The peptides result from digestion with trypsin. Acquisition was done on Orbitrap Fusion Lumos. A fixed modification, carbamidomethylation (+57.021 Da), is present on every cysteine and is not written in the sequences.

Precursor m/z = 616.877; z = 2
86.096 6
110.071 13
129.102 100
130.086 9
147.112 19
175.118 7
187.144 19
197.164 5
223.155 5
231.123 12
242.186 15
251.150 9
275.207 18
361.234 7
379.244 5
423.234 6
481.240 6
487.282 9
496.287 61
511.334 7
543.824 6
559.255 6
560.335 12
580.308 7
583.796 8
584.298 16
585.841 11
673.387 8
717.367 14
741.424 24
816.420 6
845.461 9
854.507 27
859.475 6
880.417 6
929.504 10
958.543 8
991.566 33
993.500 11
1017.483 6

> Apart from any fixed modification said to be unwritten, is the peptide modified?
Nope.

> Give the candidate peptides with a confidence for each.
1) IKHLTEHVKK, 99%

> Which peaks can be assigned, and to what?
- imm. L/I, 86.096
- imm. H, 110.071
- y1-18, 129.102
- y1-17, 130.086
- y1, 147.112
- internal HL-28, 223.155
- b2, 242.186
- internal HL, 251.150
- y2, 275.207
- b3-18, 361.234
- b3, 379.244
- internal HLTE, 481.240
- y8-18^2+, 487.282
- y8^2+, 496.287
- y4, 511.334
- b9^2+, 543.824
- y9^2+, 560.335
- y6, 741.424
- y7, 854.507
- b7, 859.475
- b8, 958.543
- y8, 991.566

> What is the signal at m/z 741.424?
Assignment for m/z 741.424: y6, i.e. the last 6 residues (TEHVKK), charge 1+.

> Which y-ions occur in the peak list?
y1, y2, y4, y6, y7, y8 and y9.

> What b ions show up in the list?
b2, b3, b7, b8 and b9.

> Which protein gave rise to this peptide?
Small ribosomal subunit protein uS15 (rpsO, A0A0T7ANA3), residues 38 to 47.